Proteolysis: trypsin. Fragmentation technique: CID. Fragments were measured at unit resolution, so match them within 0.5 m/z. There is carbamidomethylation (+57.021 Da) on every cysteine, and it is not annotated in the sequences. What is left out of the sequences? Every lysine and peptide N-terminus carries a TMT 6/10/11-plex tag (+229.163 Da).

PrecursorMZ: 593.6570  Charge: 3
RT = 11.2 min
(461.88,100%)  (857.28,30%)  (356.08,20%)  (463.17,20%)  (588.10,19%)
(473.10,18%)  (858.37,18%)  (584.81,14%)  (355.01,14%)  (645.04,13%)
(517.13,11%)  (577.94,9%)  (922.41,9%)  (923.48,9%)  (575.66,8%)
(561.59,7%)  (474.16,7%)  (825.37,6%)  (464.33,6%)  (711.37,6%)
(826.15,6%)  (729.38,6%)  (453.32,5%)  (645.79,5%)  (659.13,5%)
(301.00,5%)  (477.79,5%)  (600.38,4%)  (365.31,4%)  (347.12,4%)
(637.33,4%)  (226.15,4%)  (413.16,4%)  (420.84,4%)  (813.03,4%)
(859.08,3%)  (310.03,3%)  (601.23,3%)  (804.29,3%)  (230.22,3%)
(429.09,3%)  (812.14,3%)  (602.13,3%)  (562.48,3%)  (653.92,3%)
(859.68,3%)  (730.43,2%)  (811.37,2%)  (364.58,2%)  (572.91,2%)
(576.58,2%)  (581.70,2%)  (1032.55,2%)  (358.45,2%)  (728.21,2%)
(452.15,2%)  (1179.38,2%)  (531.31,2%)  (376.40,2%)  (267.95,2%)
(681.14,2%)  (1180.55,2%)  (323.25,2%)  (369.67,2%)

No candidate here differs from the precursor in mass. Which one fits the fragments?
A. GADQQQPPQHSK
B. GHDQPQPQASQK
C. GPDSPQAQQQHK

Answer: A (GADQQQPPQHSK). The matched b and y ions number 19 for A, 1 for B and 2 for C.

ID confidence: firm
Peak annotations: 364.58 (y4++), 413.16 (y5++), 429.09 (b6++), 461.88 (y6++), 463.17 (y2+), 464.33 (y2+ iso1), 473.10 (b3+), 474.16 (b3+ iso1), 477.79 (b7++), 517.13 (b8-H2O++ or y7-NH3++), 600.38 (y3+), 653.92 (y9++), 729.38 (b5+), 730.43 (b5+ iso1), 825.37 (y5+), 857.28 (b6+), 858.37 (b6+ iso1), 922.41 (y6+)